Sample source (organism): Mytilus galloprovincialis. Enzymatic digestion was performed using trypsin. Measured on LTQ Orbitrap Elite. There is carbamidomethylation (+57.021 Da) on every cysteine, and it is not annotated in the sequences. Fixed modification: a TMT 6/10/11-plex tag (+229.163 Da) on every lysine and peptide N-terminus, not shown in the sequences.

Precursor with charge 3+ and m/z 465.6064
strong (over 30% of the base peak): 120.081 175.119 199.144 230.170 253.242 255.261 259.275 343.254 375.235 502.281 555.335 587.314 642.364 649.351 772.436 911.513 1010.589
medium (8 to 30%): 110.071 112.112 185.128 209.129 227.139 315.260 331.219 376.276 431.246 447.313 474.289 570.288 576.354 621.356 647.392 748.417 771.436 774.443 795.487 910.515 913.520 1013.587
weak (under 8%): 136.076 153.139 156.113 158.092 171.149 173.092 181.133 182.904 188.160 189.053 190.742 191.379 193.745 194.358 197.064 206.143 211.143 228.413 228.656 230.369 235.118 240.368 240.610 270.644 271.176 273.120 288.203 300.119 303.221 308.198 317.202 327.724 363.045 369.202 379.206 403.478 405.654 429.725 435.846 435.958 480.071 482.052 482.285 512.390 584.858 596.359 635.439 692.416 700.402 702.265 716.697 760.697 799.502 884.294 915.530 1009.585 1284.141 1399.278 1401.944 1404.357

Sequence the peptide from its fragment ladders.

Converting the precursor at m/z 465.6064 (3+) to neutral mass gives 1393.797 Da.

y series, C-terminal residue first, counted from water plus a proton (19.018):
y1 376.276: +357.258 = K(+229.16)
y2 447.313: +71.037 = A
y3 576.354: +129.041 = E
y4 647.392: +71.038 = A
From the end of the y ladder to the whole peptide (MH+): 747.41 = a gap (residues unknown)

b ladder as read from the N-terminus, with a proton (1.007) as the base:
b1 317.202: +316.195 = S with the terminal +229.16
b2 431.246: +114.044 = N
b3 502.281: +71.035 = A
b4 649.351: +147.070 = F
b5 748.417: +99.066 = V

Spectrum assigned to SNAFVAEAK (calc. 1393.797 Da).

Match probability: 99%
Assigned peaks: imm F 120.081; tag ion 230.170; b1 317.202; y1 376.276; b2 431.246; y2 447.313; a3 474.289; b3 502.281; y3 576.354; a4 621.356; y4 647.392; b4 649.351; b5 748.417